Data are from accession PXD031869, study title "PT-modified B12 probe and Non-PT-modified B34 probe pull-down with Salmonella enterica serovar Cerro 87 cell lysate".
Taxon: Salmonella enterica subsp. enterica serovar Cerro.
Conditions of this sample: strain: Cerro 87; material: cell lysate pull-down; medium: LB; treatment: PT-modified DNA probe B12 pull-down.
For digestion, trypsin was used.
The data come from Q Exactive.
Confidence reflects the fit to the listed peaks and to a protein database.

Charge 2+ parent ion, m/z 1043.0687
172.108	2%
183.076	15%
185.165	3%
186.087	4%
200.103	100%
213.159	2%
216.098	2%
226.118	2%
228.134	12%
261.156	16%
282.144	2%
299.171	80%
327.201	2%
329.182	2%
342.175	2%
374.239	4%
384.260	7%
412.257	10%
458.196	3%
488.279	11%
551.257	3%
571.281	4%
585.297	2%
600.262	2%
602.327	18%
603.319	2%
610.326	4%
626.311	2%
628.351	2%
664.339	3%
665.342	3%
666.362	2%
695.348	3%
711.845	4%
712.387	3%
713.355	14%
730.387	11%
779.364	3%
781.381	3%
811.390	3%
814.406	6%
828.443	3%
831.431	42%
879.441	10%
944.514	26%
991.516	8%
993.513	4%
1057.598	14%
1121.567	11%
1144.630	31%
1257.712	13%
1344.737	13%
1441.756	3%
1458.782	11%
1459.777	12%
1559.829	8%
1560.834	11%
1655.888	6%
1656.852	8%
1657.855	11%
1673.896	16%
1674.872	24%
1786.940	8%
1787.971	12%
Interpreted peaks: a2 = 172.108 | b2-NH3 = 183.076 | internal-VI-CO = 185.165 | b2 = 200.103 | internal-VI = 213.159 | internal-NT = 216.098 | internal-QV = 228.134 | y2 = 261.156 | b3-NH3 = 282.144 | b3 = 299.171 | internal-VIN = 327.201 | internal-INT = 329.182 | internal-NNL = 342.175 | y3 = 374.239 | a4 = 384.260 | b4 = 412.257 | internal-TQNN = 458.196 | y4 = 488.279 | y5-NH3 = 585.297 | y5 = 602.327 | b6-NH3 = 610.326 | y6-NH3 = 713.355 | y6 = 730.387 | b8-NH3 = 811.390 | y7-NH3 = 814.406 | y15-H2O(2+) = 828.443 | y7 = 831.431 | y8 = 944.514 | y9 = 1057.598 | y10 = 1144.630 | y11 = 1257.712 | y12 = 1344.737 | y13-NH3 = 1441.756 | y13 = 1458.782 | y13 iso1 = 1459.777 | y14 = 1559.829 | y14 iso1 = 1560.834 | y15-H2O = 1655.888 | y15-NH3 = 1656.852 | y15-NH3 iso1 = 1657.855 | y15 = 1673.896 | y16 = 1786.940
First choice: AQVINTNSLSLLTQNNLNK [99%]
Elemental formula: C88H153N27O31
Monoisotopic mass: 2084.1226 Da
Share of listed intensity explained: 83%
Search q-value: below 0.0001
Measured neutral mass: 2084.123 Da
Order taken from the database: A1-Q2, N18-K19